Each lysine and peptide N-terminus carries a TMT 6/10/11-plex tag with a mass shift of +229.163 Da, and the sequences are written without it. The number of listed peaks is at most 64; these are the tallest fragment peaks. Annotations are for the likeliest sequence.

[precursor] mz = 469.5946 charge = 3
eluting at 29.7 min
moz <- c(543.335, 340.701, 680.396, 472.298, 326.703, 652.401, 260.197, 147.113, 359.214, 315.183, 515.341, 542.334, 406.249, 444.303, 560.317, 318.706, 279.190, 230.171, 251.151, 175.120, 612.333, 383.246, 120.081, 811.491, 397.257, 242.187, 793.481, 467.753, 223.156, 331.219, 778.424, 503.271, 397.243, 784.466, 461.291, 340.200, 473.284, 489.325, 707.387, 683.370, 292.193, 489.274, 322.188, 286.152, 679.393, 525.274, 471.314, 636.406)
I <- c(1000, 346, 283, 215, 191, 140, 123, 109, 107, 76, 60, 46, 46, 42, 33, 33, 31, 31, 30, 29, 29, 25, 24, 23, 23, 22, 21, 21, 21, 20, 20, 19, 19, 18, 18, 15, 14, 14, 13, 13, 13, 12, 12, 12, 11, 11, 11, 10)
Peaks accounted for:
- y1 +R, 175.120
- y4 +AVQ, 473.284
- y5 +S, 560.317
- y6 +F, 707.387
- y7 +A, 778.424
- b3++ +RQD, 315.183
- b6++ +AFS, 467.753
- b7++ +A, 503.271
- y2-NH3, 286.152
- b3-NH3, 612.333
- b4-NH3, 683.370
- immonium F, 120.081
- tag ion, 230.171
ID: RQDAFSAVQR (probable)
Calculated mass: 1405.7629 Da
Explained intensity: 10%
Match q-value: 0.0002
Protein: Short stop, isoform H (shot, A1Z9J3)
Position in protein: 7250-7259
Organism: Drosophila melanogaster

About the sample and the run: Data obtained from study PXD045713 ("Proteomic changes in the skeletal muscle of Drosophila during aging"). Material from Drosophila melanogaster was analysed. Experimental condition: run type: fraction series; strain: w1118; material: thorax (skeletal muscle), male; mixed conditions: age 1 week and 8 weeks; fraction: 13. The protease here was trypsin. Note that the data were acquired on Orbitrap Fusion with HCD fragmentation.